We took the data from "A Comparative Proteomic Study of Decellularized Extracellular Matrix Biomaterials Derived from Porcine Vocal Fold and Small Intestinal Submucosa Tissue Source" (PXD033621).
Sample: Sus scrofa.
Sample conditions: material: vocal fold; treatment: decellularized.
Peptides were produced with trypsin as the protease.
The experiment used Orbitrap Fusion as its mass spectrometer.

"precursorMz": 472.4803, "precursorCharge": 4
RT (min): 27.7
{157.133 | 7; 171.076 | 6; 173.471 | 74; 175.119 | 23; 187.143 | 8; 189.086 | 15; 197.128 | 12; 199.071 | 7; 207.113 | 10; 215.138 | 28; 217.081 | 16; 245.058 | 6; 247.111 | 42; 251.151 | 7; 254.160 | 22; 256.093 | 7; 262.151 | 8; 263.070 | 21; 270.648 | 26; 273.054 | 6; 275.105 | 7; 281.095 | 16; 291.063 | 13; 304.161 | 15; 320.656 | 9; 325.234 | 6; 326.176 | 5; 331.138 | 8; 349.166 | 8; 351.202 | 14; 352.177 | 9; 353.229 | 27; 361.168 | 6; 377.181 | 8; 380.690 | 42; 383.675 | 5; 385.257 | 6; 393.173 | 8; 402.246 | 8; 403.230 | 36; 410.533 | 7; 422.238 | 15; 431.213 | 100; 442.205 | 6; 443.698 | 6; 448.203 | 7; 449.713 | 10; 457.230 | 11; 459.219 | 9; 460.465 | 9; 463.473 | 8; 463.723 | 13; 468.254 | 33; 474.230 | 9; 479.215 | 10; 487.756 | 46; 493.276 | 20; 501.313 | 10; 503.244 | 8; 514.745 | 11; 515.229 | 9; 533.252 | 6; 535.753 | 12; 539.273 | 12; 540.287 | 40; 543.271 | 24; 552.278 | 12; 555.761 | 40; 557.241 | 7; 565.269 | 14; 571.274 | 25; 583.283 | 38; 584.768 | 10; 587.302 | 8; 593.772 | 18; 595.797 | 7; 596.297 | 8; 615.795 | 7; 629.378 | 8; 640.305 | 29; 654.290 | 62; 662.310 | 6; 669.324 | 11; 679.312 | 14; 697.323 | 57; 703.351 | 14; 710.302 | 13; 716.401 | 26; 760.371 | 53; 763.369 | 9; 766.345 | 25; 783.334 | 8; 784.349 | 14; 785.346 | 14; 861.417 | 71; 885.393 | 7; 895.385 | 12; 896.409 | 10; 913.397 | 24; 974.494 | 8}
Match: RPVDDGGSEITGYHVER (0.99)
Molecular formula: C79H123N25O29
Calculated monoisotopic mass: 1885.8919 Da
Error: +0.1 ppm
Cleavages seen: 15 of 16
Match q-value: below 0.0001
Precursor neutral mass: 1885.892 Da
Order taken from the database: R1-P2
Matched peaks:
- 175.119: y1
- 187.143: int. IT-CO
- 189.086: int. SE-CO
- 197.128: int. PV
- 199.071: int. SE-H2O
- 215.138: int. IT
- 217.081: int. SE
- 254.160: b2
- 270.648: y4++
- 304.161: y2
- 320.656: b6++
- 325.234: a3
- 349.166: b7++
- 352.177: y5++
- 353.229: b3
- 380.690: y6++
- 383.675: b8-H2O++
- 403.230: y3
- 431.213: y7++
- 448.203: b9-H2O++
- 468.254: b4
- 487.756: y8++
- 540.287: y4
- 543.271: y9-H2O++
- 552.278: y9++
- 555.761: b11-NH3++
- 565.269: b5-H2O
- 583.283: b5
- 595.797: y10++
- 596.297: y10++ iso1
- 615.795: y11-NH3++
- 640.305: b6
- 679.312: b7-H2O
- 697.323: b7
- 703.351: y5
- 760.371: y6
- 766.345: b8-H2O
- 784.349: b8
- 861.417: y7
- 895.385: b9-H2O
- 913.397: b9
- 974.494: y8